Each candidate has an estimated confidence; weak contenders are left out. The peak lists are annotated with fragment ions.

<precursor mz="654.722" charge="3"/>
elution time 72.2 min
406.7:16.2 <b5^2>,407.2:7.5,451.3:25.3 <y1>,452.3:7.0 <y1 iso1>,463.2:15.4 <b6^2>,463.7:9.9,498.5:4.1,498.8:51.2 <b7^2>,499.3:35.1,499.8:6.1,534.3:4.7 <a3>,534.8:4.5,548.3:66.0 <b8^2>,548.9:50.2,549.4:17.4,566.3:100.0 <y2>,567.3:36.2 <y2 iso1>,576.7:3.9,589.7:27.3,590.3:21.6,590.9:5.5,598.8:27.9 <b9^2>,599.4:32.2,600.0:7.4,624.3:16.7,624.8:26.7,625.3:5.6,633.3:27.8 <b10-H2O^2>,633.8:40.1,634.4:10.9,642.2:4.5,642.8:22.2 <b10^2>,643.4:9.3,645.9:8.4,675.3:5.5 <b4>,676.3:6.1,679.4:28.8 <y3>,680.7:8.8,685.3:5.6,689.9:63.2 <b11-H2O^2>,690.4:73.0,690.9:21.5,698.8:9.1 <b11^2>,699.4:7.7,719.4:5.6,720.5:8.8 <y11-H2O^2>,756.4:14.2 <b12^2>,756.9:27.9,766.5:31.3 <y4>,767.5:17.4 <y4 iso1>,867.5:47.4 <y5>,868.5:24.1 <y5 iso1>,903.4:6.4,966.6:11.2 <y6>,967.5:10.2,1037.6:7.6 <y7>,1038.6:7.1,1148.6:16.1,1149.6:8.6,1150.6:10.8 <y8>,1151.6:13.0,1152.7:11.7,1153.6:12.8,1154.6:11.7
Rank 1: [TMTpro]-AEGLHLAVTSIDK[TMTpro]
ID confidence: 99%
Chemical formula: C75[13C]14H150N18[15N]4O26
Calculated monoisotopic mass: 1961.1443 Da
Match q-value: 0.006
Protein: 2,3,4,5-tetrahydropyridine-2,6-dicarboxylate N-succinyltransferase (dapD, A0A291Q5Z2)
Residues: 146-158
Order taken from the database: A1-L4

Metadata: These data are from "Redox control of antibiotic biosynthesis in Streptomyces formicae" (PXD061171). The biological material was derived from Streptomyces formicae. The sample: material: whole-cell biomass; medium: SFM agar; time: 5 days growth. Proteins were digested with trypsin. The mass spectrometer used was Orbitrap Eclipse, with CID as the fragmentation method. The fragment scans are low resolution (about ±0.5 m/z).